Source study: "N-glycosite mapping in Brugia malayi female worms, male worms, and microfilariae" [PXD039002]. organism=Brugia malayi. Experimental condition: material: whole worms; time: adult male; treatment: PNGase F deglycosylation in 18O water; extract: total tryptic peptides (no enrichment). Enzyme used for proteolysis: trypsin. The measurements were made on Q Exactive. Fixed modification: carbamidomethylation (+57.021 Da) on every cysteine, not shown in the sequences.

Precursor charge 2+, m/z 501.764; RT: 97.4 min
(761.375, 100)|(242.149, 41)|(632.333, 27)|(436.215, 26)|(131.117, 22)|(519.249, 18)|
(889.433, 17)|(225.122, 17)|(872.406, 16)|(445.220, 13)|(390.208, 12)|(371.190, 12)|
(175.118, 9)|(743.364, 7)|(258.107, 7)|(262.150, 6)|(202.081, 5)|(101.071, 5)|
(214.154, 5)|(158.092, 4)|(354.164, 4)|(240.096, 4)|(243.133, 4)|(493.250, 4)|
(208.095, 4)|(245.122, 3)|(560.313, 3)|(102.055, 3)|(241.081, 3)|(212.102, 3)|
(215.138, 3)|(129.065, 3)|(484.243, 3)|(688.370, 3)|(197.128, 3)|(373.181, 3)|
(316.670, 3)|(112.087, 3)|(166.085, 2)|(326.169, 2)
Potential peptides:
1. IQELEQSR (prob. 0.99)
Theoretical neutral mass: 1001.5142 Da; Explained intensity: 87%; Bonds covered: 7 of 7; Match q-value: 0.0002; Precursor neutral mass: 1001.513 Da
Ion assignments: [(175.118, "y1"), (262.150, "y2"), (390.208, "y3"), (519.249, "y4"), (632.333, "y5"), (316.670, "y5(2+)"), (761.375, "y6"), (889.433, "y7"), (445.220, "y7(2+)"), (242.149, "b2"), (371.190, "b3"), (158.092, "y1-NH3"), (245.122, "y2-NH3"), (373.181, "y3-NH3"), (743.364, "y6-H2O"), (872.406, "y7-NH3"), (436.215, "y7-H2O(2+)"), (225.122, "b2-NH3"), (354.164, "b3-NH3"), (214.154, "a2"), (493.250, "prec-NH3(2+)"), (215.138, "internal-EL-CO"), (240.096, "internal-QE-H2O"), (243.133, "internal-EL"), (258.107, "internal-QE"), (101.071, "imm. Q"), (102.055, "imm. E"), (112.087, "imm. R-NH3")]